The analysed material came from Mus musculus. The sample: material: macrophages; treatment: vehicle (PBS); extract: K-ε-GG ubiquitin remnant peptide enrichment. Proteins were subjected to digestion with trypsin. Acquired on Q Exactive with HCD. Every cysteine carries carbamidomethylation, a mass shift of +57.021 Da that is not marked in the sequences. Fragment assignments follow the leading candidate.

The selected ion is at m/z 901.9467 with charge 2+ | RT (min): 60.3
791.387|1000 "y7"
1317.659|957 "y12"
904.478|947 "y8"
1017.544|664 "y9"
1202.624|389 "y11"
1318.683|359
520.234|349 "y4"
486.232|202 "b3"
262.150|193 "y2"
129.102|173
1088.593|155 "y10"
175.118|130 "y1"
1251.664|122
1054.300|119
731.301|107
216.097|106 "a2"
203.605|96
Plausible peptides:
#1 NEK[+114.0429]DNALLSAIEESR (confidence 0.99)
Calculated mass: 1801.8806 Da; Share of listed intensity explained: 84%; Bond coverage: 9 of 14; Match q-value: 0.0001; Protein match: Nuclear pore complex protein Nup93 (Nup93, Q8BJ71); Position in protein: 104-118; Measured neutral mass: 1801.879 Da; Order taken from the database: N1-K3, S9-I11